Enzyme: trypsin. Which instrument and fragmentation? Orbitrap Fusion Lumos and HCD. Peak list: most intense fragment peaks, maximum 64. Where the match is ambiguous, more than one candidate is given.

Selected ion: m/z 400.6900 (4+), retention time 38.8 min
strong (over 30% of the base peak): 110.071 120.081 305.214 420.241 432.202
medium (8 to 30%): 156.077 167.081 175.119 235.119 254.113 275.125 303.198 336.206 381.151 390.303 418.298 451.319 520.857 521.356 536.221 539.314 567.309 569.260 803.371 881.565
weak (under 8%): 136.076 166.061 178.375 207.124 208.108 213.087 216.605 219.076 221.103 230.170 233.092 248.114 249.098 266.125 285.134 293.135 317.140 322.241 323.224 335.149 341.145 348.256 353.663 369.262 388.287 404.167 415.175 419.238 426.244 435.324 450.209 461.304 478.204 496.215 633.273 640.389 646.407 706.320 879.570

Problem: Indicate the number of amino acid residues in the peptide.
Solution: 10 residues.

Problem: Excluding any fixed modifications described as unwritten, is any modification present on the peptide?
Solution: Yes, it bears a TMTpro tag on the N-terminus, phosphorylation on S3 and carbamidomethylation on C9.

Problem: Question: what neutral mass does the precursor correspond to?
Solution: Using (m/z − 1.00728) × 4, the mass is 1598.731 Da.

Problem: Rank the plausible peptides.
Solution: [TMTpro]-LDS[Phospho]PPHHPC[Carbamidomethyl]R
Assignment confidence: high, 99%

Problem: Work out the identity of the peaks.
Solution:
* 110.071 = imm. H
* 175.119 = y1
* 216.605 = y3²⁺
* 285.134 = y4²⁺
* 305.214 = whole tag
* 317.140 = y2-H2O
* 335.149 = y2
* 353.663 = y5²⁺
* 390.303 = a1
* 415.175 = y3-NH3
* 418.298 = b1
* 432.202 = y3
* 569.260 = y4
* 706.320 = y5
* 803.371 = y6

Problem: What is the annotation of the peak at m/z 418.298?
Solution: The annotation at m/z 418.298 is b1, which stands for the first residue (L), charge 1+.